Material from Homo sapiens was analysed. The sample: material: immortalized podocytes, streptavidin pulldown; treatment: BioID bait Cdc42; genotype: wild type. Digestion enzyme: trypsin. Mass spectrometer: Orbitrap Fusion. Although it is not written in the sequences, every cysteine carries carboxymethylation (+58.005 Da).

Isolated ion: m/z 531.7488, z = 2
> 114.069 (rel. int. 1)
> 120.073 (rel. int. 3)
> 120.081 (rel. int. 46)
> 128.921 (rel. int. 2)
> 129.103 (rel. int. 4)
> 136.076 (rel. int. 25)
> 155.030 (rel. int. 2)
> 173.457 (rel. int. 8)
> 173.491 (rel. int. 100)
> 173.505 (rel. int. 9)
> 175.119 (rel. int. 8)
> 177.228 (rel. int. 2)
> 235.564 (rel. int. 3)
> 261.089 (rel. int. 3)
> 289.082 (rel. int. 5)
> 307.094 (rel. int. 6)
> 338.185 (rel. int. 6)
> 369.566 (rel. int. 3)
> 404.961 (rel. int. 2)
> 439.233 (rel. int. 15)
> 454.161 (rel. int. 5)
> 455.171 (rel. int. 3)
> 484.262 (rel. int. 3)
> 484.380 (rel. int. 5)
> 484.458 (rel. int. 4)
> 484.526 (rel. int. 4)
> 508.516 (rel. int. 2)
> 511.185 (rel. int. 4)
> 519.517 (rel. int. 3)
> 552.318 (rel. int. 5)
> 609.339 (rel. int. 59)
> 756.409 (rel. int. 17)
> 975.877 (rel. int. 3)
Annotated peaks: imm(F) 120.081, imm(Y) 136.076, y1 175.119, b2-H2O 289.082, b2 307.094, y2 338.185, y3 439.233, b3 454.161, b4 511.185, y4 552.318, y5 609.339, y6 756.409
Suggested sequence: (fo)-DYFGLTYR
Match confidence: 85%
Runners-up: none close
Modifications: formylation on the N-terminus
Precursor error: +1.2 ppm
Share of listed intensity explained: 54%
Cleavages seen: 6 of 7